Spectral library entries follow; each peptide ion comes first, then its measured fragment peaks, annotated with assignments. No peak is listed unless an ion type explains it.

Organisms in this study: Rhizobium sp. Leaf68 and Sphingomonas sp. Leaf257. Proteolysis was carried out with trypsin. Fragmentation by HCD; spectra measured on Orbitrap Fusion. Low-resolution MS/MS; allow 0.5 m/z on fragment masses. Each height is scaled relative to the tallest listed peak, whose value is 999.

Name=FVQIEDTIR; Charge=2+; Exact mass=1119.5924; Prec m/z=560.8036
219.15 999 a2,
428.83 809 y7-H2O^2+,
746.43 685 y6,
633.32 575 y5,
874.52 539 y7,
857.47 350 y7-NH3,
247.14 293 b2,
504.27 260 y4,
389.27 231 y3,
375.23 193 b3,
856.50 159 y7-H2O,
175.11 146 y1,
747.38 114 y6 iso1,
875.56 88 y7 iso1,
634.19 76 y5 iso1,
615.30 76 y5-H2O,
288.29 49 y2,
505.19 30 y4 iso1,
376.18 27 b3 iso1,
390.09 26 y3 iso1,
858.33 22 y7-NH3 iso1,
437.90 21 y7^2+
END
Assignment confidence: firm, 99%

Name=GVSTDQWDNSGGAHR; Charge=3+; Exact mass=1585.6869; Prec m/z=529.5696
129.11 999 a2,
698.40 304 y7,
497.30 287 y5,
813.39 278 y8,
157.06 273 b2,
584.31 207 y6,
244.09 190 b3,
715.89 157 y13^2+,
999.39 156 y9,
175.05 132 y1,
707.00 114 b14^2+ or y13-H2O^2+,
440.32 106 y4,
621.74 85 y11^2+,
699.40 81 y7 iso1,
460.11 80 b5,
312.25 73 y2,
159.09 72 immonium W,
383.27 67 y3,
638.29 67 b13^2+,
564.24 67 y10^2+,
814.29 58 y8 iso1,
1000.45 57 y9 iso1,
672.40 53 y12^2+,
226.04 51 b3-H2O
END
Assignment confidence: firm, 99%